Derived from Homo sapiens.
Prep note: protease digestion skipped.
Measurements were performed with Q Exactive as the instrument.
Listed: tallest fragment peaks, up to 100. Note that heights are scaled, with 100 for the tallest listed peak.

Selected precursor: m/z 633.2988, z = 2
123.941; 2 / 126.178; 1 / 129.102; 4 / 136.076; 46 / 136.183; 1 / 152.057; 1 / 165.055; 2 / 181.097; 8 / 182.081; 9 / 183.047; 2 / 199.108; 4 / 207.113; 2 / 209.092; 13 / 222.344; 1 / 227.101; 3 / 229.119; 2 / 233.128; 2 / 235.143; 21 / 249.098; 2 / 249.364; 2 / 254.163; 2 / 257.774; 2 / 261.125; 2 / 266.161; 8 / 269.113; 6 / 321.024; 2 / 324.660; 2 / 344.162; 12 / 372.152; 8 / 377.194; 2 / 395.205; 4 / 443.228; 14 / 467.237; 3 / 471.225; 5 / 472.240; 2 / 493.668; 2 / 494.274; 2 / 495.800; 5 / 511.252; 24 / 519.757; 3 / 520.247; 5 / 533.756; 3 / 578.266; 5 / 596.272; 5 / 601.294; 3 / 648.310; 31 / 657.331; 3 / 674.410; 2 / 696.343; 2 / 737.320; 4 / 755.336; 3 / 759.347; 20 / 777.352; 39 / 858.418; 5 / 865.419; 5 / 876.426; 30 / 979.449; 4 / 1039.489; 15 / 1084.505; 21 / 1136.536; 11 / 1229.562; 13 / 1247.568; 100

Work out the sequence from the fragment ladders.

Neutral mass 1264.583 Da (precursor m/z 633.2988, 2+).

y ions read from the C-terminal end; the starting point is water plus a proton (19.018):
y1 182.081: +163.063 = Y
y2 269.113: +87.032 = S
y? 511.252: +242.139 = a mass that would fit E + L/I, or K + N
y? 648.310: +137.058 = H
y? 777.352: +129.042 = E
y? 876.426: +99.074 = V
y? 1039.489: +163.063 = Y
y? 1136.536: +97.047 = P
Difference between MH+ and the last y ion: 129.05 = E

b-ion ladder, read starting at the N-terminus, from a single proton (1.007):
b2 227.101: +226.094 = a mass that would fit E + P
b? 755.336: +528.235 = an unresolved gap
b? 1084.505: +329.169 = an unresolved gap
Going from the last b ion to the whole peptide (MH+ minus water): 163.07 = Y

That gives EPYVEH[gap 242.139]SY; these steps do not settle the rest.

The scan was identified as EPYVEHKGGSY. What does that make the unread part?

242.139: KGG, 242.138 by calculation
Peptide mass: 1264.572 Da (calculated).

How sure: firm, 99%
Peaks accounted for: 136.076 Imm-Y | 182.081 y1 | 199.108 a2 | 209.092 b2-H2O | 227.101 b2 | 229.119 VE internal | 233.128 PY-CO internal | 261.125 PY internal | 266.161 HK internal | 269.113 y2 | 324.660 y6²⁺ | 372.152 b3-H2O | 377.194 EHK-H2O internal | 395.205 EHK internal | 471.225 b4-H2O | 494.274 VEHK internal | 511.252 y5 | 520.247 y9²⁺ | 533.756 b10-H2O²⁺ | 648.310 y6 | 737.320 b6-H2O | 755.336 b6 | 759.347 y7-H2O | 777.352 y7 | 858.418 y8-H2O | 865.419 b7-H2O | 876.426 y8 | 1039.489 y9 | 1084.505 b10 | 1136.536 y10